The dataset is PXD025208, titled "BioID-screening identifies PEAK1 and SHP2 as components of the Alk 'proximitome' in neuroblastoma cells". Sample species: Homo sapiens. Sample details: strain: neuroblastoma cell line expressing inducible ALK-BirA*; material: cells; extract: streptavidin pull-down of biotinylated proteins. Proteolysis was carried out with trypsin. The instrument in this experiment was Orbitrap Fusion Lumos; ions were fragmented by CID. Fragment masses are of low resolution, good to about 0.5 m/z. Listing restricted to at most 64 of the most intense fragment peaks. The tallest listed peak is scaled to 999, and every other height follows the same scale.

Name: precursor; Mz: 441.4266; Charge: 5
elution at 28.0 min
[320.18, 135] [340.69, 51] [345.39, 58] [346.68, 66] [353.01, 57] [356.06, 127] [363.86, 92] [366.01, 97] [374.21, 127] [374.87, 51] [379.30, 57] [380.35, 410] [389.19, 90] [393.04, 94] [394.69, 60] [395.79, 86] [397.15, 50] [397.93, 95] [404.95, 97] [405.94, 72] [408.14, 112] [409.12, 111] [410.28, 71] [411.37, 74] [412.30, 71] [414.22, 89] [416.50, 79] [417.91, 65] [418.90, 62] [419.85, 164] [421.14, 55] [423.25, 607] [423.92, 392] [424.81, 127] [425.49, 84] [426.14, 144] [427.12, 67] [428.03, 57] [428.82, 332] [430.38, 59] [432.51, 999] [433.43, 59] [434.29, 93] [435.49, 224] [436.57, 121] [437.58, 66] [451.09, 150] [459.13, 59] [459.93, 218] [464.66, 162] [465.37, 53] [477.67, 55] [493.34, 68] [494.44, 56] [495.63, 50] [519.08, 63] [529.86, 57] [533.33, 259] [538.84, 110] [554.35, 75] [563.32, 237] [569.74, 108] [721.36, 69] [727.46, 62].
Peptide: (tmtpro)-THM(ox)THHPISDHEATLR (confidence 95%)
Modifications: a TMTpro tag on the N-terminus and oxidation on M3; Calculated monoisotopic mass: 2202.0925 Da; Bond coverage: 3 of 15; Precursor neutral mass: 2202.097 Da; Order taken from the database: T1-H6, P7-D10, H11-A13, T14-R16
Fragment annotation:
m/z 389.19: y3
m/z 363.86: y6++
m/z 569.74: y10++
m/z 380.35: y10+++
m/z 426.14: y11+++ or b8+++
m/z 464.66: y8++ or b5++